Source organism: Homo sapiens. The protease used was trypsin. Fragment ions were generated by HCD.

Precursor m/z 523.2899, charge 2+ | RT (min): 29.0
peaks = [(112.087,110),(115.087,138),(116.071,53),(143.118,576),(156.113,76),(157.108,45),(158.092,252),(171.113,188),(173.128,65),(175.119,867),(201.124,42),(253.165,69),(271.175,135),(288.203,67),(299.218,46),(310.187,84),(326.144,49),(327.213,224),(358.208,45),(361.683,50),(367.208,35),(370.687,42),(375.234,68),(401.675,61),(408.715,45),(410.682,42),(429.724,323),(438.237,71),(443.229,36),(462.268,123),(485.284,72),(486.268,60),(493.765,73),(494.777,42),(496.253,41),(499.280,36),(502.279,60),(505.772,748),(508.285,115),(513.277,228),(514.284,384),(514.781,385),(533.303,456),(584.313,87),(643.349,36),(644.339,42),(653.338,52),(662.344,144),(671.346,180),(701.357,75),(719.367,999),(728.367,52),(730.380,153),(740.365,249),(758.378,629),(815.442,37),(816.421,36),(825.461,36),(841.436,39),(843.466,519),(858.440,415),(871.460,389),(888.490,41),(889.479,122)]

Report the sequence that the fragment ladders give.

Given a precursor m/z of 523.2899 and a charge of 2+, the neutral mass equals 1044.565 Da.

y-ion series, C-terminus onward, starting at 19.018 (water plus a proton):
y1 175.119: +156.101 = R
y2 288.203: +113.084 = L/I
y3 375.234: +87.031 = S
y4 462.268: +87.034 = S
y5 533.303: +71.035 = A
y6 662.344: +129.041 = E
y7 719.367: +57.023 = G
Remainder from the last y ion to MH+: 326.21 = a gap of unknown composition

Take a proton (1.007) as the start and read the b series from the N-terminus:
b2 171.113: +170.106 = a gap that could be A + V, or G + L/I
b3 327.213: +156.100 = R
b(n) 513.277: +186.064 = a gap that could be W, or A + D, or E + G
b(n) 584.313: +71.036 = A
b(n) 671.346: +87.033 = S
b(n) 758.378: +87.032 = S
b(n) 871.460: +113.082 = L/I
What remains between the final b ion and the whole peptide (MH+, less water)? 156.10 = R

Sequence with mass gaps: (170.106 Da)RGEASSLR. Leu and Ile weigh the same, so both are written L.

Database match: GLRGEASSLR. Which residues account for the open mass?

- GL: calculated 170.106, observed 170.106
Calculated mass 1044.568 Da; observed 1044.565 Da.

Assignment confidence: almost certain, 99%
Ion assignments:
- 112.087: imm. R-17
- 143.118: a2
- 157.108: y1-18
- 158.092: y1-17
- 171.113: b2
- 173.128: int. SL-28
- 175.119: y1
- 201.124: int. SL
- 271.175: y2-17
- 288.203: y2
- 299.218: a3
- 310.187: b3-17
- 327.213: b3
- 358.208: y3-17
- 367.208: b4-17
- 370.687: b8-18^2
- 375.234: y3
- 429.724: y8-17^2
- 438.237: y8^2
- 462.268: y4
- 485.284: a5
- 486.268: y9-17^2
- 494.777: y9^2
- 496.253: b5-17
- 513.277: b5
- 514.284: precursor-18^2
- 514.781: precursor-17^2
- 533.303: y5
- 584.313: b6
- 643.349: a7
- 644.339: y6-18
- 653.338: b7-18
- 662.344: y6
- 671.346: b7
- 701.357: y7-18
- 719.367: y7
- 730.380: a8
- 740.365: b8-18
- 758.378: b8
- 843.466: a9
- 858.440: y8-17
- 871.460: b9